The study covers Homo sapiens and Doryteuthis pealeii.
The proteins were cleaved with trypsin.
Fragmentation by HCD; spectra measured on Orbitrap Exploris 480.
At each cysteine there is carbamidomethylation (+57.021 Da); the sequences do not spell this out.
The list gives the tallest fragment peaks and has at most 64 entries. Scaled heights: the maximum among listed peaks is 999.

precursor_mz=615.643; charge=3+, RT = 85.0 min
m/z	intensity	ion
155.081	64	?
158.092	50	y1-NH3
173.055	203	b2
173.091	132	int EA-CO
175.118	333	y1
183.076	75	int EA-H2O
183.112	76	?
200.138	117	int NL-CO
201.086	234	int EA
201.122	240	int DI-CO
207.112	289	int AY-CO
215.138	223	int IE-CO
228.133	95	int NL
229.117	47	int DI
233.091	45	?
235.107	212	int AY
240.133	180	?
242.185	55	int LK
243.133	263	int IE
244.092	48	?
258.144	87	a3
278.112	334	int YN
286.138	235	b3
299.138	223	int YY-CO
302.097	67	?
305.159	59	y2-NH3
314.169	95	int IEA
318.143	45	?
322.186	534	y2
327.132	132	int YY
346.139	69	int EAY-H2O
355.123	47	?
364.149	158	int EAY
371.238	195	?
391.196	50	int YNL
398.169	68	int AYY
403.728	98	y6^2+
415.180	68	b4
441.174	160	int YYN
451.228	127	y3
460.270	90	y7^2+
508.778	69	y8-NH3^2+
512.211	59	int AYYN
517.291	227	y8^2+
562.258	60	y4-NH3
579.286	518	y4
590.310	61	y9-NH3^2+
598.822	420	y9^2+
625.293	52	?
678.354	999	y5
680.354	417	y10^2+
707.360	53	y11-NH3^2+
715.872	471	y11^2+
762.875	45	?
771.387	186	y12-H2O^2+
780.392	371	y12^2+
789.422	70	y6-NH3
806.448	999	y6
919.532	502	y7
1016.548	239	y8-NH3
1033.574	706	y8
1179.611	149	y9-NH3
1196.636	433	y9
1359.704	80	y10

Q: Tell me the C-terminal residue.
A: The residue is arginine (R).

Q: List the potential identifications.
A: GDIEAYYNLKVQEFR (confident)

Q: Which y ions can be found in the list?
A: y1, y2, y3, y4, y5, y6, y7, y8, y9, y10, y11 and y12.

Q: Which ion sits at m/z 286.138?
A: You are looking at b3 at m/z 286.138, which corresponds to the first 3 residues (GDI), charge 1+.